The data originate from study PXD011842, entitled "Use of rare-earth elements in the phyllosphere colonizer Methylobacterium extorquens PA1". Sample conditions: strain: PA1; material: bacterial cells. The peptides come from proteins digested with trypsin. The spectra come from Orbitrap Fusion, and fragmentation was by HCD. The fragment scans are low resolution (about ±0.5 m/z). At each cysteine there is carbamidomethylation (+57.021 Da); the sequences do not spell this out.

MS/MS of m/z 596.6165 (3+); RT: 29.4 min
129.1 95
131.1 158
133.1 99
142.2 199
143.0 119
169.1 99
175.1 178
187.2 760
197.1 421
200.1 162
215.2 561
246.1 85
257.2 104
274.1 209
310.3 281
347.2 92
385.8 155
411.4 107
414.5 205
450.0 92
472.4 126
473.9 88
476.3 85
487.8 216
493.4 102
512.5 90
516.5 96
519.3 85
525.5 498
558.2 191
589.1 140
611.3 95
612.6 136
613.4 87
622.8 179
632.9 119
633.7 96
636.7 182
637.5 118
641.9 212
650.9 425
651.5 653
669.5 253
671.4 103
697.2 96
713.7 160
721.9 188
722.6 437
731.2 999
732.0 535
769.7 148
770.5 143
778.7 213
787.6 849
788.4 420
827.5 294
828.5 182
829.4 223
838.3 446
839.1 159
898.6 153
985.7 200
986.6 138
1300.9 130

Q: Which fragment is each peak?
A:
y1: 175.1
a2: 187.2
b2-H2O: 197.1
b2: 215.2
y2-NH3: 257.2
y2: 274.1
b3-H2O: 310.3
y7(2+): 385.8
y3: 411.4
y8(2+): 414.5
y9(2+): 450.0
b9-H2O(2+): 472.4
y14(3+): 487.8
y10(2+): 493.4
y4 or y15(3+): 525.5
y11(2+): 558.2
b12(2+): 589.1
y5: 612.6
y13(2+): 650.9
y6: 669.5
y14(2+): 731.2
y15(2+): 787.6
y8: 827.5
y8 isotope: 828.5
y16(2+): 838.3
y9: 898.6
y10: 985.7
y10 isotope: 986.6

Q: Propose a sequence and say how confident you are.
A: ITLCGEESAGTGSNHVR, secure